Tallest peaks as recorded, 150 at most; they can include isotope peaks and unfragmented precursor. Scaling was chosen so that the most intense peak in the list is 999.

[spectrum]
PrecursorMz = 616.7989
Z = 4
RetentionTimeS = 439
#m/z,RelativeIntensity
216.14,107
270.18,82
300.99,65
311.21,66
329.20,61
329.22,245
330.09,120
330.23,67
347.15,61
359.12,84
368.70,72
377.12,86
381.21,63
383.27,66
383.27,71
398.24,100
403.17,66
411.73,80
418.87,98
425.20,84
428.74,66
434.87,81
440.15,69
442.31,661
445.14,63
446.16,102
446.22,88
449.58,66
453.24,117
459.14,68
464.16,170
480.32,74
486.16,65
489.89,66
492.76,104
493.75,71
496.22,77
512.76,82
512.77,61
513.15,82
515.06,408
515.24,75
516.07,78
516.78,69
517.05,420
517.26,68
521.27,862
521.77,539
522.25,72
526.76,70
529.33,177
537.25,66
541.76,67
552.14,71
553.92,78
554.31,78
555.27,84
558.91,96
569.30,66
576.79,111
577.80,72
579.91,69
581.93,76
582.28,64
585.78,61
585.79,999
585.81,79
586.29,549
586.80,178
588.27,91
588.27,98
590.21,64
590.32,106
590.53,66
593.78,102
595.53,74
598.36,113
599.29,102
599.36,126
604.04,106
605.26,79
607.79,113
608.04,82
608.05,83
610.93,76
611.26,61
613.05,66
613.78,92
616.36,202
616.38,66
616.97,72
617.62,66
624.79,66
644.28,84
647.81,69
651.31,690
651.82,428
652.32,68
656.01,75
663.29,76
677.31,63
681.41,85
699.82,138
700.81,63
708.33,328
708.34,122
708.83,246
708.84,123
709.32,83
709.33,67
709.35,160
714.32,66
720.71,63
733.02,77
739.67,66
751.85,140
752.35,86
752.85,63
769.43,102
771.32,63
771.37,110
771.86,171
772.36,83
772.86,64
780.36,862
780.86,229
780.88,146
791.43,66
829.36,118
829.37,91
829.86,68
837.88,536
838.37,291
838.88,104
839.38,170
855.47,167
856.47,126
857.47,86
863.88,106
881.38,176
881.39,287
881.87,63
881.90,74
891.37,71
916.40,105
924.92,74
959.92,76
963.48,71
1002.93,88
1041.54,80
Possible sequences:
  SKIISSSSDGSNMEGESSYSKRK	near certain
Precursor mass error: +4.8 ppm
Intensity explained: 53%
Bonds covered: 16 of 22
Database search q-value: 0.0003
Species: Mus musculus
Neutral mass: 2463.166 Da
Peak labels:
* 585.79 = y10++
* 521.27 = y9++
* 780.36 = y14++
* 651.31 = y11++
* 442.31 = b4+
* 586.29 = y10++ isotope
* 521.77 = y9++ isotope
* 837.88 = y15++
* 651.82 = y11++ isotope
* 708.33 = y12++
* 881.39 = y16++
* 708.83 = y12++ isotope
* 329.22 = b3+
* 780.86 = y14++ isotope
* 586.80 = y10++ 2nd isotope
* 529.33 = b5+
* 771.86 = y14-NH3++
* 855.47 = y7+
* 751.85 = y13++
* 699.82 = y12-NH3++
* 856.47 = y7+ isotope
* 829.36 = y15-NH3++
* 453.24 = b9++
* 598.36 = b6-H2O+
* 576.79 = y10-H2O++
* 771.37 = y14-H2O++
* 216.14 = b2+
* 916.40 = y17-NH3++
* 492.76 = y8++
* 558.91 = y15+++
* 1002.93 = y19-H2O++
* 752.35 = y13++ isotope
* 857.47 = y7+ 2nd isotope
* 681.41 = y5+
* 772.36 = y14-NH3++ isotope
* 512.76 = y9-NH3++
* 1041.54 = y9+
* 959.92 = y18-NH3++
* 881.90 = y16++ isotope
* 924.92 = y17++
* 647.81 = b13++
* 652.32 = y11++ 2nd isotope
* 829.86 = y15-NH3++ isotope
* 709.33 = y12++ 2nd isotope
* 311.21 = b3-H2O+
* 582.28 = b12++
* 772.86 = y14-NH3++ 2nd isotope

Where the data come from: Source species: Mus musculus. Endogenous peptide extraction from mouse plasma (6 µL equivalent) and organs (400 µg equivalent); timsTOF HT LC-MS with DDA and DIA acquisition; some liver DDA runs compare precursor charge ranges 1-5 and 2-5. Conditions of this sample: material: muscle; extract: endogenous peptide extract. The workflow contained no protease digestion step. The instrument was timsTOF HT.